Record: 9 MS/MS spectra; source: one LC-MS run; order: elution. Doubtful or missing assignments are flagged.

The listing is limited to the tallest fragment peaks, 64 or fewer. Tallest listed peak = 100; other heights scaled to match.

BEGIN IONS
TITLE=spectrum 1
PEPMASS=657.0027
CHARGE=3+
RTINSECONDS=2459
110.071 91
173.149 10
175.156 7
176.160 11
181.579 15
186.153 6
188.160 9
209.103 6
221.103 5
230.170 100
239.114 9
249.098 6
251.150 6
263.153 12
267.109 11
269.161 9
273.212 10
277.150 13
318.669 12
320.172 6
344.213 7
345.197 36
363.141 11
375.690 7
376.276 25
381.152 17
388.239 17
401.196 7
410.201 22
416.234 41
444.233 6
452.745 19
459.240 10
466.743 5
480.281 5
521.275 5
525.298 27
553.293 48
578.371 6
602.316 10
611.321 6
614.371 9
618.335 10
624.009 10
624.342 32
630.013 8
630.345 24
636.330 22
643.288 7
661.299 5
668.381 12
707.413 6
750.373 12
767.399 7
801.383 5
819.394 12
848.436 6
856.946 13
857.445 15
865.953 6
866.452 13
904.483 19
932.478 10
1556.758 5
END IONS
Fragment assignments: nothing assigned
Candidate: none found
Neutral mass: 1967.986 Da

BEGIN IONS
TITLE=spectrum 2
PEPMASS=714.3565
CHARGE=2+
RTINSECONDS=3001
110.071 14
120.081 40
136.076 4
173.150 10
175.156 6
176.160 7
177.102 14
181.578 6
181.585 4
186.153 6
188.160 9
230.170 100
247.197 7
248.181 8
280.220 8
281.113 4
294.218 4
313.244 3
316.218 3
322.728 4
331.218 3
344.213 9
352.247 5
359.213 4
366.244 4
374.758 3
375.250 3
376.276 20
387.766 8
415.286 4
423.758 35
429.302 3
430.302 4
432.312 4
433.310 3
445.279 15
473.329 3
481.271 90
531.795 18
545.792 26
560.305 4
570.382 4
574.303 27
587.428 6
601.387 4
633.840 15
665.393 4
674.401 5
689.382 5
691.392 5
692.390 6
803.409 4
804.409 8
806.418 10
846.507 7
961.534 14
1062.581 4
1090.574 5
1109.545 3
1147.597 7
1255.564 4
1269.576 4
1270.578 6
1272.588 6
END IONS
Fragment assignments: y(2) +FD 281.113, b(1) +(+229.16)-K(+229.16) 587.428, b(4) +GSD 846.507, b(4)++ 423.758, b(5) +D 961.534, b(5)++ 481.271, b(6) +E 1090.574, b(6)++ 545.792, b(7) +G 1147.597, b(7)++ 574.303, a(6) 1062.581, immonium F 120.081, intact tag 230.170
Candidate: (+229.16)-K(+229.16)GSDDEGFD (60%)
Neutral mass: 1426.698 Da

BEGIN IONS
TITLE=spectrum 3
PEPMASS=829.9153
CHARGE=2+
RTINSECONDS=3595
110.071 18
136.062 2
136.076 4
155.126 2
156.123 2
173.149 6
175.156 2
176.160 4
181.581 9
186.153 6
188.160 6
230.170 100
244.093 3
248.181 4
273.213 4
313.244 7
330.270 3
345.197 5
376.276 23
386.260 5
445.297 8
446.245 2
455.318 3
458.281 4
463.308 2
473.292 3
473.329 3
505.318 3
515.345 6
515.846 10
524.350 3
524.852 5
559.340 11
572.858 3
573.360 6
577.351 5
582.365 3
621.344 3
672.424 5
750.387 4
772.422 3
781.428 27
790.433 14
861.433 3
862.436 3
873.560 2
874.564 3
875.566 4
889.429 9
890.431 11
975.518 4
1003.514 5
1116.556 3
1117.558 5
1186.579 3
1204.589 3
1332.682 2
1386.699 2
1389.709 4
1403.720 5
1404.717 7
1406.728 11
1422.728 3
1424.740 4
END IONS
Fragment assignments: y(1) +K(+229.16) 376.276, b(5) 889.429, b(7) +IN 1116.556, y(2)-H3PO4 445.297, y(3)-H3PO4 559.340, y(4)-H3PO4 672.424, y(5)-H3PO4++ 515.345, y(6)-H3PO4++ 572.858, a(5) 861.433, intact tag 230.170
Candidate: (+42.01)-MQDDK(+229.16)INS(+79.97)K(+229.16) (98%)
Elemental formula: C61[13C]8H118N15[15N]2O25PS
Backbone bonds with an ion: 3 of 8
Neutral mass: 1657.816 Da
Residues whose order the peaks leave open: M1-K5, I6-N7

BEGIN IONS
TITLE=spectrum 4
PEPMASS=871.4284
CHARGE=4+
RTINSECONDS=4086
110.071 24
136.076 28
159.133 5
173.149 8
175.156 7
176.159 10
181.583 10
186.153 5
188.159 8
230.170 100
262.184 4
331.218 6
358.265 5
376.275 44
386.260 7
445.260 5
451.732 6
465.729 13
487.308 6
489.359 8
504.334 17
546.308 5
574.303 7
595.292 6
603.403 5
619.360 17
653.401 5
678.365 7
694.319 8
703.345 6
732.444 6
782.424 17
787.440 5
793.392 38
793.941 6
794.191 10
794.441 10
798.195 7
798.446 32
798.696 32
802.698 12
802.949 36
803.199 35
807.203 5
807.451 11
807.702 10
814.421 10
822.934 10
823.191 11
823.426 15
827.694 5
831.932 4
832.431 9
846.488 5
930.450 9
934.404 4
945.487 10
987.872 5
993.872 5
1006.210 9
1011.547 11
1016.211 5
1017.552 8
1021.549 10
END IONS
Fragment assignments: nothing assigned
Candidate: unassigned
Neutral mass: 3481.684 Da

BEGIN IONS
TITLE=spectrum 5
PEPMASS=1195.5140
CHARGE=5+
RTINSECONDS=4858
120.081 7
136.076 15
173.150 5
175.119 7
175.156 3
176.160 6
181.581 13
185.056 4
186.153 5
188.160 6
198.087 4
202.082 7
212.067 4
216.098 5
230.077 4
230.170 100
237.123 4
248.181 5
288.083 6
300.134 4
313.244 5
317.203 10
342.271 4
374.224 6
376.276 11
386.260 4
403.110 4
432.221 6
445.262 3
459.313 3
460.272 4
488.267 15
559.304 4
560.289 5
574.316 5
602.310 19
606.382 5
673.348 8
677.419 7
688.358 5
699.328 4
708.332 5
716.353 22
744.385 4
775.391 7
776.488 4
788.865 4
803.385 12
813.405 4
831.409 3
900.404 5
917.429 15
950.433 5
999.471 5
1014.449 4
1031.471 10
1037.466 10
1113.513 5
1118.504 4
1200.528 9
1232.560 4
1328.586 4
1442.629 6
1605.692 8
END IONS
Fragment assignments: nothing assigned
Candidate: unknown
Neutral mass: 5972.534 Da

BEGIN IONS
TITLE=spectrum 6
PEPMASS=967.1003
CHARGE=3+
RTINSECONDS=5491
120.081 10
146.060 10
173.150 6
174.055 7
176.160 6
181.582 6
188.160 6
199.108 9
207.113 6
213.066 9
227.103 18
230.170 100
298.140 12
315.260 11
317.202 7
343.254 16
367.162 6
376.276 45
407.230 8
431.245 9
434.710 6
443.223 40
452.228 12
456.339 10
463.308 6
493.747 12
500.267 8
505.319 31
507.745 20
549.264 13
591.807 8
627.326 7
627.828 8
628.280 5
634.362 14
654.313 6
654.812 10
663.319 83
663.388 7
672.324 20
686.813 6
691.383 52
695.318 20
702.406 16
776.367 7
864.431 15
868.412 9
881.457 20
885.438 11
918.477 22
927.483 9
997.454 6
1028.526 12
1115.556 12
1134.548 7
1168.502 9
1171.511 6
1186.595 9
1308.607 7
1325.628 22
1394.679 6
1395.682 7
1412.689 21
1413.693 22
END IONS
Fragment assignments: y(1) +K(+229.16) 376.276, y(9)++ 695.318, b(1) +(+229.16)-I 343.254, b(5) 885.438, y(9)-NH3++ 686.813, b(11)-H3PO4 1412.689, a(1) 315.260, intact tag 230.170, b(11)-H3PO4 isotope 1413.693
Candidate: (+229.16)-IY(+79.97)EGLTT(+79.97)TNGAQTYYNDNDK(+229.16) (10%) / (+229.16)-IY(+79.97)EGLTTTNGAQTYY(+79.97)NDNDK(+229.16) (10%) / (+229.16)-IY(+79.97)EGLTTTNGAQTY(+79.97)YNDNDK(+229.16) (5%) / (+229.16)-WLC(+57.02)S(+79.97)TADDSHNEYLTEYEK(+229.16) (5%)
Neutral mass: 2898.279 Da

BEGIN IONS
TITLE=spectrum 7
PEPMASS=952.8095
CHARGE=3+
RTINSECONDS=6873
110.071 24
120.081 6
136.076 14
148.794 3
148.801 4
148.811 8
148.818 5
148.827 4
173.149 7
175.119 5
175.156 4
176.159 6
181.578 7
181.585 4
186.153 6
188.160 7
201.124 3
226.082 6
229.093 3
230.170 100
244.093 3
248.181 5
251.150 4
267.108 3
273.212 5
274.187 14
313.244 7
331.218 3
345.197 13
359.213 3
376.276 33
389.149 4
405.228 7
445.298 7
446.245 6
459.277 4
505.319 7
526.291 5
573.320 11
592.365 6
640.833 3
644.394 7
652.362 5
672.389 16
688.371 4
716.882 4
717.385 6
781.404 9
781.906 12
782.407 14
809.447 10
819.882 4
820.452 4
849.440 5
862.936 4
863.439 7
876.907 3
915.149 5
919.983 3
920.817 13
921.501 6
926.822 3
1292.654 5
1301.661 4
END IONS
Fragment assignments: y(1) +K(+229.16) 376.276, b(1) +(+229.16)-D 345.197, b(2) +T 446.245, b(4) +IE 688.371, b(7)++ +K(+229.16)EE 652.362, b(8)++ +E 716.882, b(9)++ +E 781.404, b(10)++ +Y 862.936, y(2)-H3PO4 445.298, y(3)-H3PO4 592.365, y(5)-H3PO4 820.452, y(6)-H3PO4 921.501, immonium F 120.081, immonium Y 136.076, intact tag 230.170, b(8)++ isotope 717.385, b(9)++ isotope 781.906, b(9)++ 2nd isotope 782.407, b(10)++ isotope 863.439
Candidate: (+229.16)-DTIEK(+229.16)EEEEYITNNFS(+79.97)K(+229.16) (98%)
Elemental formula: C114[13C]12H198N24[15N]3O45P
Backbone bonds with an ion: 8 of 16
Neutral mass: 2855.407 Da
Residues whose order the peaks leave open: I3-E4, K5-E7, I11-S16

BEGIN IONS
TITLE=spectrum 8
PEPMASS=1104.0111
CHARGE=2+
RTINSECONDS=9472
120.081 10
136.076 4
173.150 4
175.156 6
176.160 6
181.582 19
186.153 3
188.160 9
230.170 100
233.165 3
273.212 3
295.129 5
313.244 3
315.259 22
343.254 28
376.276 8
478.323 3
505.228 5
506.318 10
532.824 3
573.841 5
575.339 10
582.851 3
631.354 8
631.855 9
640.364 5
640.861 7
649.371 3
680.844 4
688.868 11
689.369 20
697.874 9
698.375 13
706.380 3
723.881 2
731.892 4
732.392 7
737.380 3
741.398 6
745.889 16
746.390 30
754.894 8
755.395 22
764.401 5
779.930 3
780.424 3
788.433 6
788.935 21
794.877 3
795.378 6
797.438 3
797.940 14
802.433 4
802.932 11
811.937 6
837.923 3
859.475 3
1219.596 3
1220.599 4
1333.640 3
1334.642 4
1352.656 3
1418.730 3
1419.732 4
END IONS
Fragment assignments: nothing assigned
Candidate: none found
Neutral mass: 2206.008 Da

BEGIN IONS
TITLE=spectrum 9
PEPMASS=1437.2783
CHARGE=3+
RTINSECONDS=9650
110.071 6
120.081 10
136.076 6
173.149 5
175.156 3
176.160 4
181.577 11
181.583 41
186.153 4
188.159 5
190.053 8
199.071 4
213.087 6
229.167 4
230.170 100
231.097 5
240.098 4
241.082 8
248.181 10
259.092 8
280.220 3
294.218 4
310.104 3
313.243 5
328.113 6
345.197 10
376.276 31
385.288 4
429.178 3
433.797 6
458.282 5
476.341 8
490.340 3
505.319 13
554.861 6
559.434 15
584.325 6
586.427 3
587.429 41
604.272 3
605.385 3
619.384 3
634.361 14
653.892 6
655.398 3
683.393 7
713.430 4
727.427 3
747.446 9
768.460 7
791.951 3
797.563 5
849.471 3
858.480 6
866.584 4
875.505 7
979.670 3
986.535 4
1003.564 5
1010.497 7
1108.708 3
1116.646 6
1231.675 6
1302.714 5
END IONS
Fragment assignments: nothing assigned
Candidate: no peptide assigned
Neutral mass: 4308.813 Da

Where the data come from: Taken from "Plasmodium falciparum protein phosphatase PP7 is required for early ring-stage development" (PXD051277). The sample was prepared from Plasmodium falciparum 3D7. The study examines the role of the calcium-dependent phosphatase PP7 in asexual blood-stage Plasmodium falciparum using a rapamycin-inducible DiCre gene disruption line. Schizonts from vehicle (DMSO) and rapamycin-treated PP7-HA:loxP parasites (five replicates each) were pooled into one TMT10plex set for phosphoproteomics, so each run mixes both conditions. Experimental condition: strain: 3D7 DiCre PP7-HA:loxP; material: schizonts (saponin-lysed parasite pellet); medium: RPMI 1640 with Albumax II in human erythrocytes; extract: SMOAC phosphopeptide enrichment, basic reversed-phase fractionation; tmt channels: vehicle (DMSO) vs rapamycin-induced PP7 disruption, 5 each; fraction: fraction 4. The proteins were cleaved with trypsin. Note that the data were acquired on Orbitrap Eclipse with HCD fragmentation.